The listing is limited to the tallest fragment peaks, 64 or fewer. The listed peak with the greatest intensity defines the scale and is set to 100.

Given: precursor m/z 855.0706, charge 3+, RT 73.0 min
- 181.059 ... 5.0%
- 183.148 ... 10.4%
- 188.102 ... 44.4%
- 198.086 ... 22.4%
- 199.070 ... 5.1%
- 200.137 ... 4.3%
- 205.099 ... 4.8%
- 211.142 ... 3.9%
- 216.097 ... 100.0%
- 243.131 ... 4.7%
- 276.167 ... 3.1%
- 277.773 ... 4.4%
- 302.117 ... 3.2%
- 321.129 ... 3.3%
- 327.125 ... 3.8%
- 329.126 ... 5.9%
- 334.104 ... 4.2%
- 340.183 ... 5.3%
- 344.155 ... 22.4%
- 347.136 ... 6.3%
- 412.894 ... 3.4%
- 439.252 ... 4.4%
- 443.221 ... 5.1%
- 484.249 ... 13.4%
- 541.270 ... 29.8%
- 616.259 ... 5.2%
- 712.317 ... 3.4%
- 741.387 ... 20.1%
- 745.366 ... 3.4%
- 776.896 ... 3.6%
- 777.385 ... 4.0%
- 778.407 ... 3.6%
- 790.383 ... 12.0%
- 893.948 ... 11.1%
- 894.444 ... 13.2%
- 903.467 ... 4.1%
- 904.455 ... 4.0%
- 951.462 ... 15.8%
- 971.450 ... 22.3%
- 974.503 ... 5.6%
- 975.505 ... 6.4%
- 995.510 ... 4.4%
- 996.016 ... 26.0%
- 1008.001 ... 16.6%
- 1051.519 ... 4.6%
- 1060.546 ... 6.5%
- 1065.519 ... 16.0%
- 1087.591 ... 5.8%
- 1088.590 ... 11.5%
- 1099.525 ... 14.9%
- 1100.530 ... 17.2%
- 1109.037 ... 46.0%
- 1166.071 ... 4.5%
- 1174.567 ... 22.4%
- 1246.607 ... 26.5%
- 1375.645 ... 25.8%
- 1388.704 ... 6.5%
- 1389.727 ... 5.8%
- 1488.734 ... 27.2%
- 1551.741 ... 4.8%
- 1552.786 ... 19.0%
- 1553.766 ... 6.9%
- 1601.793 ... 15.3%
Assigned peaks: 216.097 b2; 1109.037 y20++; 188.102 a2; 541.270 y5; 1488.734 y13; 1246.607 y11; 1375.645 y12; 1174.567 y21++; 198.086 b2-H2O; 971.450 y9; 741.387 y7; 1100.530 y20-NH3++; 1008.001 y18++; 1065.519 y19++; 951.462 y17++; 1601.793 y14; 1099.525 y10; 484.249 y4; 894.444 y16++ isotope; 893.948 y16++; 347.136 b3; 329.126 b3-H2O; 199.070 b2-NH3; 243.131 int(LE); 334.104 int(MSD); 276.167 int(FK)
Peptide: NTMSDIDNALLEFKDDSIGPPDR
Confidence: high, 99%
Modifications: none; Elemental formula: C108H171N29O41S; Calculated monoisotopic mass: 2562.1908 Da; Explained intensity: 69%; Bonds covered: 15 of 22; Precursor neutral mass: 2562.190 Da
Apparently also in the isolation window: SQQVEPIEVYSDVLALSMRPDGK, charge 3, m/z 854.44; its peaks: 344.155 b3; 443.221 b4; 790.383 y7; 903.467 y8; 974.503 y9; 1087.591 y10

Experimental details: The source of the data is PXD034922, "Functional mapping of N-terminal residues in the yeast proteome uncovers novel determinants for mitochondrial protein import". The sample was taken from Saccharomyces cerevisiae. IgG affinity purification of protein A-tagged NAT subunits with ribosomes; overnight trypsin digestion; nanoLC C18 50 cm column, 98 min gradient; Q Exactive Plus, positive mode, Top20 data-dependent HCD. The sample: strain: BY4741; material: cells; genotype: NAT3-protein A tagged; treatment: bait Nat3p (NatB); extract: IgG affinity purification of translating ribosomes (sel-TRAP). The proteins were cleaved with trypsin. For these spectra the fragmentation method was HCD.